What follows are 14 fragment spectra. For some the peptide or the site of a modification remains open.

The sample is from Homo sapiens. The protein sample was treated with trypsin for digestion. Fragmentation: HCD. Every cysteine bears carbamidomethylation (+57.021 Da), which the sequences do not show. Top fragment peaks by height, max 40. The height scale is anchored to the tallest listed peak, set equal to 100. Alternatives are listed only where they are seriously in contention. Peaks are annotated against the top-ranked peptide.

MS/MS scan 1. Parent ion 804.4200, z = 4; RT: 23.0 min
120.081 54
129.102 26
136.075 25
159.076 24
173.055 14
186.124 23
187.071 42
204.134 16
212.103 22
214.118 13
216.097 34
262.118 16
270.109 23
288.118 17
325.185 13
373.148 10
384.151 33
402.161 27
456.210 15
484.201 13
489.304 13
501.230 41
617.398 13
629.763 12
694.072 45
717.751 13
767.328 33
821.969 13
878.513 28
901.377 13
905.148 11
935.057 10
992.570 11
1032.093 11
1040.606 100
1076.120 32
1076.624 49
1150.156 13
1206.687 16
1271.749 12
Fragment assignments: {"204.134": "y(2)", "489.304": "y(5)", "617.398": "y(6)", "1271.749": "y(12)", "821.969": "y(15)^2+", "878.513": "y(16)^2+", "935.057": "y(17)^2+", "1040.606": "y(19)^2+", "694.072": "y(19)^3+", "1076.120": "y(20)^2+", "717.751": "y(20)^3+", "1206.687": "y(23)^2+", "905.148": "y(26)^3+", "187.071": "b(2)", "288.118": "b(3)", "402.161": "b(4)", "501.230": "b(5)", "129.102": "y(1)-H2O", "186.124": "y(2)-H2O", "1032.093": "y(19)-NH3^2+", "270.109": "b(3)-H2O", "384.151": "b(4)-H2O", "484.201": "b(5)-NH3", "159.076": "a(2)", "173.055": "internal GD", "212.103": "internal PN", "214.118": "internal NV", "216.097": "internal TN", "262.118": "internal GGF", "325.185": "internal PNI", "120.081": "immonium F", "1076.624": "y(20)^2+ isotope"}
Sequences that fit: {"DATNVGDEGGFAPNILENKEGLELLKTAIGK picked at isotope +1": "leaning, 75%", "DATNVGDEGGFAPN(deam)ILENKEGLELLKTAIGK": "doubtful, 15%"}
Deamidation and a 13C precursor both add about 1 Da.
Species: Homo sapiens

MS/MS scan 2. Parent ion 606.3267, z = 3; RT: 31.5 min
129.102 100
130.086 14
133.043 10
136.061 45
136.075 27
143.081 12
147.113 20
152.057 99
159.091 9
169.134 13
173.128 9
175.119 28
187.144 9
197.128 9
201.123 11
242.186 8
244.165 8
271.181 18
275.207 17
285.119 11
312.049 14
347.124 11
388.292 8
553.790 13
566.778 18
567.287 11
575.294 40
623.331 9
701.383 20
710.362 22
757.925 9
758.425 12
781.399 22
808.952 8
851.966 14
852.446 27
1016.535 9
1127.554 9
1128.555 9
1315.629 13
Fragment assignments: {"147.113": "y(1)", "275.207": "y(2)", "388.292": "y(3)", "701.383": "y(11)^2+", "757.925": "y(12)^2+", "851.966": "y(14)^2+", "129.102": "y(1)-H2O", "130.086": "y(1)-NH3", "285.119": "b(3)-H2O", "758.425": "y(12)^2+ isotope"}
Sequences that fit: {"(carb)-ASTLLRDEELEEIKK": "fairly confident, 90%"}
Mass error: +0.3 ppm
Matched intensity: 29%
Cleavages seen: 6 of 14
Species: Homo sapiens

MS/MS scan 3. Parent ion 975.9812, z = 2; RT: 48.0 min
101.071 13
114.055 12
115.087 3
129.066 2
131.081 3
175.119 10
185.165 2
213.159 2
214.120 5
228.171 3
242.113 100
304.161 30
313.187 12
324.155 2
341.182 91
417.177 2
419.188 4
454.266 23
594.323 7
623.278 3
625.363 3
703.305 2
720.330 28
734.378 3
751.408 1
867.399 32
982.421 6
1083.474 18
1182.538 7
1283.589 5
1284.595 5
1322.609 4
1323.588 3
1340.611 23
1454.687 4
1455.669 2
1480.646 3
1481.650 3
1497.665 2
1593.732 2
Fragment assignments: {"175.119": "y(1)", "304.161": "y(2)", "419.188": "y(3)", "623.278": "y(5)", "720.330": "y(6)", "867.399": "y(7)", "982.421": "y(8)", "1083.474": "y(9)", "1182.538": "y(10)", "1283.589": "y(11)", "1340.611": "y(12)", "703.305": "y(6)-NH3", "1322.609": "y(12)-H2O", "1323.588": "y(12)-NH3", "417.177": "internal DFPG", "101.071": "immonium Q", "1284.595": "y(11) isotope"}
Sequences that fit: {"(carb)-AQVLRGTVTDFPGFDER": "fairly confident, 90%"}
Mass error: -6.0 ppm
Matched intensity: 40%
Cleavages seen: 11 of 16
Species: Homo sapiens

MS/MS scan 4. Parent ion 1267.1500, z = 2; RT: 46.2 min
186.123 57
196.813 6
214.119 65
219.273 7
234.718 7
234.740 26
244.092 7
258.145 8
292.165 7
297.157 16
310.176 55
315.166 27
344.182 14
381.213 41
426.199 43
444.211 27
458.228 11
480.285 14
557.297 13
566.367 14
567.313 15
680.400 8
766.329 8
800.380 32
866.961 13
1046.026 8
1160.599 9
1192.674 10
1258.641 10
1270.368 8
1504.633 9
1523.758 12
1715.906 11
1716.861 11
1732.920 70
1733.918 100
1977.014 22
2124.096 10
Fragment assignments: {"310.176": "y(2)", "381.213": "y(3)", "480.285": "y(4)", "567.313": "y(5)", "680.400": "y(6)", "1192.674": "y(10)", "1732.920": "y(15)", "866.961": "y(15)^2+", "214.119": "b(2)", "315.166": "b(3)", "444.211": "b(4)", "557.297": "b(5)", "800.380": "b(7)", "292.165": "y(2)-H2O", "1715.906": "y(15)-NH3", "297.157": "b(3)-H2O", "426.199": "b(4)-H2O", "186.123": "a(2)", "244.092": "internal NE", "258.145": "internal SVA", "344.182": "internal TEL", "458.228": "internal TELN", "1733.918": "y(15) isotope"}
Sequences that fit: {"NVTELNEPLSNEERNLLSVAYK picked at isotope +1": "leaning, 75%", "NVTELNEPLSN(deam)EERNLLSVAYK": "doubtful, 10%"}
Deamidation and a 13C precursor both add about 1 Da.
Species: Homo sapiens

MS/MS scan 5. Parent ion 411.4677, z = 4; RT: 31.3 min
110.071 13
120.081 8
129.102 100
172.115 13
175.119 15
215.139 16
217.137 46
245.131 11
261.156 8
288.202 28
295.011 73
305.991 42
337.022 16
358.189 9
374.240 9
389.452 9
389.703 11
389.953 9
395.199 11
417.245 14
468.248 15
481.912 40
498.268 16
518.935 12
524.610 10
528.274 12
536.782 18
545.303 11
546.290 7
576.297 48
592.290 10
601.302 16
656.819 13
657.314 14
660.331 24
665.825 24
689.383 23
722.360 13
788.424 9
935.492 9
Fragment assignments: {"175.119": "y(1)", "288.202": "y(2)", "417.245": "y(3)", "545.303": "y(4)", "660.331": "y(5)", "788.424": "y(6)", "935.492": "y(7)", "468.248": "y(7)^2+", "536.782": "y(8)^2+", "358.189": "y(8)^3+", "601.302": "y(9)^2+", "665.825": "y(10)^2+", "722.360": "y(11)^2+", "481.912": "y(11)^3+", "524.610": "y(12)^3+", "528.274": "y(4)-NH3", "592.290": "y(9)-H2O^2+", "656.819": "y(10)-H2O^2+", "657.314": "y(10)-NH3^2+", "110.071": "immonium H", "120.081": "immonium F"}
Sequences that fit: {"AKLEEHFKN(deam)QELR": "leaning, 75%", "AKLEEHFKNQ(deam)ELR": "doubtful, 20%"}
Localization is not certain.
Species: Homo sapiens

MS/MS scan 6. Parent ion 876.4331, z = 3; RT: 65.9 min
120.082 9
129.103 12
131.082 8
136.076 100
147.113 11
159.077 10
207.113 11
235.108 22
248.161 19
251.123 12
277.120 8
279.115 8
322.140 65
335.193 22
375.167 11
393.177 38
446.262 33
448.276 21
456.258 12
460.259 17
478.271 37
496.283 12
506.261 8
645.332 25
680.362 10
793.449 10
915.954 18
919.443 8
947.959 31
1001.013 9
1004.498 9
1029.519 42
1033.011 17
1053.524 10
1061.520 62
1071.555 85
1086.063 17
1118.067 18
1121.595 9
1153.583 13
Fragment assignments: {"147.113": "y(1)", "248.161": "y(2)", "335.193": "y(3)", "448.276": "y(4)", "1053.524": "y(9)", "919.443": "y(16)^2+", "947.959": "y(17)^2+", "1004.498": "y(18)^2+", "1061.520": "y(20)^2+", "1118.067": "y(21)^2+", "1153.583": "y(22)^2+", "159.077": "b(2)", "322.140": "b(3)", "393.177": "b(4)", "506.261": "b(5)", "1033.011": "b(20)^2+", "129.103": "y(1)-H2O", "915.954": "y(17)-CH4SO^2+", "1029.519": "y(20)-CH4SO^2+", "1086.063": "y(21)-CH4SO^2+", "375.167": "b(4)-H2O", "131.082": "a(2)", "478.271": "a(5)", "207.113": "internal AY-CO", "235.108": "internal AY", "136.076": "immonium Y"}
Sequences that fit: {"SAYALGGLGSGICPNRETLM(ox)DLSTK": "confident, 99%"}
Mass error: +1.7 ppm
Matched intensity: 71%
Cleavages seen: 13 of 24
Species: Homo sapiens

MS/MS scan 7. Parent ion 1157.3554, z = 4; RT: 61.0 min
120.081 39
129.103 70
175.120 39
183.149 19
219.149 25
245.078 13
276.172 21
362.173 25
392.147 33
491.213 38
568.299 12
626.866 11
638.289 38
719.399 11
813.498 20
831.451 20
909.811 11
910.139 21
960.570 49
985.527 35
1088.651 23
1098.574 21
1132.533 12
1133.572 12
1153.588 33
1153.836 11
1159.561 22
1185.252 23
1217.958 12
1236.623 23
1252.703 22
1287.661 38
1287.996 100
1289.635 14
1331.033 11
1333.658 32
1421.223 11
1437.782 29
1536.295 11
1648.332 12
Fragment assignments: {"175.120": "y(1)", "813.498": "y(7)", "960.570": "y(8)", "1088.651": "y(9)", "1437.782": "y(12)", "719.399": "y(12)^2+", "1236.623": "y(20)^2+", "910.139": "y(22)^3+", "1421.223": "y(23)^2+", "985.527": "y(24)^3+", "1098.574": "y(27)^3+", "1287.661": "y(32)^3+", "362.173": "b(3)", "491.213": "b(4)", "638.289": "b(5)", "1333.658": "b(11)", "831.451": "y(14)-NH3^2+", "219.149": "a(2)", "245.078": "internal DE", "276.172": "internal FK", "392.147": "internal FDE", "568.299": "internal PLVEE", "120.081": "immonium F", "1287.996": "y(32)^3+ isotope"}
Sequences that fit: {"VFDEFKPLVEEPQNLIKQN(deam)CELFEQLGEYKFQNALLVR": "tentative, 40%", "VFDEFKPLVEEPQNLIKQNCELFEQ(deam)LGEYKFQNALLVR": "doubtful, 25%", "VFDEFKPLVEEPQNLIKQNCELFEQLGEYKFQNALLVR picked at isotope +1": "doubtful, 15%", "VFDEFKPLVEEPQN(deam)LIKQNCELFEQLGEYKFQNALLVR": "doubtful, 5%"}

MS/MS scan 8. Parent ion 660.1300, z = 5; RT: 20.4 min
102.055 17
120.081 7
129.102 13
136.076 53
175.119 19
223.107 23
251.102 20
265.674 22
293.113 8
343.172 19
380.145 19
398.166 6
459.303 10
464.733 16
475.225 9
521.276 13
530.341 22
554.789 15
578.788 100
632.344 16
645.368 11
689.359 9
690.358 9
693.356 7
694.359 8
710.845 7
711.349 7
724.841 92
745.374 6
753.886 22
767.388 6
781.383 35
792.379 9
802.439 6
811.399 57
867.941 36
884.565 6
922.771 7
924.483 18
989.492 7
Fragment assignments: {"175.119": "y(1)", "459.303": "y(4)", "530.341": "y(5)", "265.674": "y(5)^2+", "645.368": "y(6)", "632.344": "y(11)^2+", "753.886": "y(13)^2+", "811.399": "y(14)^2+", "867.941": "y(15)^2+", "924.483": "y(16)^2+", "343.172": "b(6)^2+", "464.733": "b(9)^2+", "521.276": "b(10)^2+", "578.788": "b(11)^2+", "724.841": "b(13)^2+", "781.383": "b(14)^2+", "792.379": "b(21)^3+", "922.771": "b(24)^3+", "745.374": "y(13)-NH3^2+", "293.113": "internal YE", "102.055": "immonium E", "136.076": "immonium Y"}
Sequences that fit: {"GRRAEDGSVIDYELIDQDARDLYDAGVKR picked at isotope +1": "fairly confident, 90%"}
Matched intensity: 77%
Cleavages seen: 14 of 28
Species: Homo sapiens

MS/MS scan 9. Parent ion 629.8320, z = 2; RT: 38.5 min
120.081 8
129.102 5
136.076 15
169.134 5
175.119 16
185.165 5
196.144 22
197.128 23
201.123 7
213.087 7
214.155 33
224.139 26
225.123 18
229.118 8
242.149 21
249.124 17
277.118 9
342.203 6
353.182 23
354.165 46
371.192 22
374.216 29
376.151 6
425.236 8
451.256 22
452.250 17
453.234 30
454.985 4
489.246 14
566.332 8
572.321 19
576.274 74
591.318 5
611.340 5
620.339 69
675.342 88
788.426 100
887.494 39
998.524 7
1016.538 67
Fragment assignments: {"175.119": "y(1)", "374.216": "y(3)", "489.246": "y(4)", "576.274": "y(5)", "675.342": "y(6)", "788.426": "y(7)", "887.494": "y(8)", "1016.538": "y(9)", "242.149": "b(2)", "371.192": "b(3)", "998.524": "y(9)-H2O", "224.139": "b(2)-H2O", "225.123": "b(2)-NH3", "353.182": "b(3)-H2O", "354.165": "b(3)-NH3", "452.250": "b(4)-H2O", "453.234": "b(4)-NH3", "214.155": "a(2)", "620.339": "precursor-H2O^2+", "201.123": "internal EV-CO", "229.118": "internal EV", "342.203": "internal LEV"}
Sequences that fit: {"QLEVLVSDQAR picked at isotope +1": "fairly confident, 90%"}
Matched intensity: 80%
Cleavages seen: 8 of 10
Species: Homo sapiens

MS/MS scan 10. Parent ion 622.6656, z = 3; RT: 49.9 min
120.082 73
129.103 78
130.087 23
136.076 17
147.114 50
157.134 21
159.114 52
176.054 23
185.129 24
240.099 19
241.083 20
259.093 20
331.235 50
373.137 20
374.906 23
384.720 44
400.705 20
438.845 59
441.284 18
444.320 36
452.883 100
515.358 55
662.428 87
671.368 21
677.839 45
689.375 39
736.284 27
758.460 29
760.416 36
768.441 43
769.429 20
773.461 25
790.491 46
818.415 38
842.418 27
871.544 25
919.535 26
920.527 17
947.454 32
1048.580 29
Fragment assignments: {"147.114": "y(1)", "331.235": "y(3)", "444.320": "y(4)", "515.358": "y(5)", "662.428": "y(6)", "790.491": "y(7)", "919.535": "y(8)", "1048.580": "y(9)", "441.284": "b(4)", "689.375": "b(6)", "818.415": "b(7)", "947.454": "b(8)", "129.103": "y(1)-H2O", "130.087": "y(1)-NH3", "773.461": "y(7)-NH3", "671.368": "b(6)-H2O", "400.705": "b(7)-H2O^2+", "157.134": "internal IA-CO", "185.129": "internal IA", "241.083": "internal EE-H2O", "259.093": "internal EE", "120.082": "immonium F"}
Sequences that fit: {"KIAQM(ox)TEEEQFALALK": "confident, 99%"}
Mass error: +7.8 ppm
Matched intensity: 57%
Cleavages seen: 10 of 15
Species: Homo sapiens

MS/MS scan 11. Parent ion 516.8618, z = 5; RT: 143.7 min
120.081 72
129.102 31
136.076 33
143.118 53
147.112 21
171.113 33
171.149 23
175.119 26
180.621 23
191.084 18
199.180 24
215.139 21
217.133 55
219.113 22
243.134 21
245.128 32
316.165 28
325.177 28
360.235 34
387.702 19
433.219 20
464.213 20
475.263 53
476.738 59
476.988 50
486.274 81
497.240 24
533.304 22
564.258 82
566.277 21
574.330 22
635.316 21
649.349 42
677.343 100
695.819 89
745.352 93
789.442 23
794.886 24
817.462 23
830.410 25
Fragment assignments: {"175.119": "y(1)", "360.235": "y(3)", "180.621": "y(3)^2+", "475.263": "y(4)", "574.330": "y(5)", "566.277": "y(9)^2+", "695.819": "y(12)^2+", "464.213": "y(12)^3+", "745.352": "y(13)^2+", "497.240": "y(13)^3+", "794.886": "y(14)^2+", "830.410": "y(15)^2+", "635.316": "y(17)^3+", "433.219": "b(3)", "564.258": "b(4)", "677.343": "b(5)", "387.702": "b(6)^2+", "649.349": "a(5)", "143.118": "internal AV-CO", "171.113": "internal AV", "217.133": "internal PF-CO", "219.113": "internal FA", "245.128": "internal PF", "316.165": "internal PFA", "120.081": "immonium F", "136.076": "immonium Y"}
Sequences that fit: {"FREMIPFAVVGSDHEYQVN(deam)GKR": "confident, 99%"}
Mass error: +5.2 ppm
Matched intensity: 71%
Cleavages seen: 13 of 21
Species: Homo sapiens

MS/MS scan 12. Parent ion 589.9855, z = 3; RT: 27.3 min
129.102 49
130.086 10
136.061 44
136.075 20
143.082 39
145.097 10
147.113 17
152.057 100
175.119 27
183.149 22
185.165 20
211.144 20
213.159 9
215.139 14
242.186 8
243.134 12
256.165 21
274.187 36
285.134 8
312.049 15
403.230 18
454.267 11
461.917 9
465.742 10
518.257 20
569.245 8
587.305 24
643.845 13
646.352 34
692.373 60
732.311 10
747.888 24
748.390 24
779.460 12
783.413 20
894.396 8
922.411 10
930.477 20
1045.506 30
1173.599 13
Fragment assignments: {"175.119": "y(1)", "274.187": "y(2)", "403.230": "y(3)", "518.257": "y(4)", "646.352": "y(5)", "783.413": "y(6)", "930.477": "y(7)", "465.742": "y(7)^2+", "1045.506": "y(8)", "1173.599": "y(9)", "587.305": "y(9)^2+", "643.845": "y(10)^2+", "692.373": "y(11)^2+", "461.917": "y(11)^3+", "143.082": "b(1)", "256.165": "b(2)", "747.888": "b(12)^2+", "183.149": "internal PL-CO", "211.144": "internal PL", "215.139": "internal IE-CO", "242.186": "internal LK", "243.134": "internal IE", "285.134": "internal FH", "454.267": "internal PLKD", "748.390": "b(12)^2+ isotope"}
Sequences that fit: {"(carb)-VIEPLKDFHKDEVR": "confident, 99%"}
Mass error: +1.8 ppm
Matched intensity: 61%
Cleavages seen: 13 of 13
Species: Homo sapiens

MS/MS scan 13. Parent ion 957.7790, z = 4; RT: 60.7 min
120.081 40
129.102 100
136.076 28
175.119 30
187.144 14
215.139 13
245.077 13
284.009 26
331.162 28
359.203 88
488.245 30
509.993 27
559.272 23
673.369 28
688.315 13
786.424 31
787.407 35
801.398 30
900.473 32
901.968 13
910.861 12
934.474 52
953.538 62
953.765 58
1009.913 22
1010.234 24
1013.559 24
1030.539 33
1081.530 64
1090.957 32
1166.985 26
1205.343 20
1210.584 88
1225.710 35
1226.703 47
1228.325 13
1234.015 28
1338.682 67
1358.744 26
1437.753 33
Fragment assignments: {"175.119": "y(1)", "359.203": "y(3)", "488.245": "y(4)", "673.369": "y(6)", "787.407": "y(7)", "934.474": "y(8)", "1081.530": "y(9)", "1210.584": "y(10)", "1338.682": "y(11)", "1437.753": "y(12)", "1358.744": "y(24)^2+", "1009.913": "y(27)^3+", "1234.015": "y(33)^3+", "331.162": "b(3)", "559.272": "b(5)", "688.315": "b(6)", "801.398": "b(7)", "900.473": "b(8)", "1013.559": "b(9)", "953.538": "precursor-NH3^4+", "245.077": "internal DE", "120.081": "immonium F"}
Sequences that fit: {"KSDIDEIVLVGGSTRIPKIQQLVKEFFNGKEPSR": "confident, 99%"}
Mass error: -2.0 ppm
Matched intensity: 61%
Cleavages seen: 18 of 33
Species: Homo sapiens

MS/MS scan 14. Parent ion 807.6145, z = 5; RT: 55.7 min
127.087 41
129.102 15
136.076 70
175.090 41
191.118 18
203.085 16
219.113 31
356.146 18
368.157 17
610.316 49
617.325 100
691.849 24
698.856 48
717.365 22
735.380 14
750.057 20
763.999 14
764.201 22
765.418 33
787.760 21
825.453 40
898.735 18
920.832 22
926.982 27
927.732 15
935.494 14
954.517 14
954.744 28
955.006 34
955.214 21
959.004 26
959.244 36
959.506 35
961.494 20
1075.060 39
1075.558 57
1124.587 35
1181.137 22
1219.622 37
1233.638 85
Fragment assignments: {"735.380": "y(6)", "935.494": "y(8)", "1075.060": "y(19)^2+", "1124.587": "y(20)^2+", "750.057": "y(20)^3+", "1181.137": "y(21)^2+", "787.760": "y(21)^3+", "825.453": "y(22)^3+", "203.085": "b(2)", "717.365": "y(6)-H2O", "175.090": "a(2)", "1075.558": "y(19)^2+ isotope"}
Sequences that fit: {"AMQDAEVSKSDIGEVILVGGMTRMPKVQQTVQDLFGR": "tentative, 60%"}